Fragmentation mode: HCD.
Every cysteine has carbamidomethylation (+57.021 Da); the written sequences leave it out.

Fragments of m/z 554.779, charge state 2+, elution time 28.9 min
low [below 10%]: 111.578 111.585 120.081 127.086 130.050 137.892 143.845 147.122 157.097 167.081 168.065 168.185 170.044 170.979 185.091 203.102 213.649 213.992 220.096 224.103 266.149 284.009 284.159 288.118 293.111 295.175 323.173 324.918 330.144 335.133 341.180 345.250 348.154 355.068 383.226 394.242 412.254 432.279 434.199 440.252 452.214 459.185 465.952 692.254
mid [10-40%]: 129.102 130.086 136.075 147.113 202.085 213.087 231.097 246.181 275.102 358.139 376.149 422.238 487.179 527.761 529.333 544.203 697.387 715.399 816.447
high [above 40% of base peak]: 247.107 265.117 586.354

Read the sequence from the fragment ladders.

The 2+ precursor ion, m/z 554.779, has neutral mass 1107.543 Da.

Start at 19.018 (water plus a proton) and follow the y series from the C-terminus:
y1 147.113: +128.095 = K
y2 246.181: +99.068 = V
y3 345.250: +99.069 = V
y4 432.279: +87.029 = S
y5 529.333: +97.054 = P
y6 586.354: +57.021 = G
y7 715.399: +129.045 = E
y8 816.447: +101.048 = T
From the last y ion to the whole peptide (MH+): 292.10 = tentatively E + Y, order unknown

These singly charged ions give only part of the sequence: [292.10 Da]TEGPSVVK.

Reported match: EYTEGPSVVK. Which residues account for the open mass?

292.10 = EY (calculated 292.106)
The whole peptide comes to 1107.545 Da, against 1107.543 measured.

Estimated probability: 0.99
Assigned peaks: {"129.102": "y1-H2O", "130.086": "y1-NH3", "136.075": "imm. Y", "147.113": "y1", "157.097": "internal-PS-CO", "167.081": "internal-PS-H2O", "185.091": "internal-PS", "203.102": "internal-TE-CO", "213.087": "internal-TE-H2O", "231.097": "internal-TE", "246.181": "y2", "265.117": "a2", "266.149": "internal-PSV-H2O", "275.102": "b2-H2O", "284.159": "internal-PSV", "288.118": "internal-TEG", "293.111": "b2", "341.180": "internal-GPSV", "345.250": "y3", "376.149": "b3-H2O", "383.226": "internal-PSVV", "432.279": "y4", "529.333": "y5", "586.354": "y6", "697.387": "y7-H2O", "715.399": "y7", "816.447": "y8"}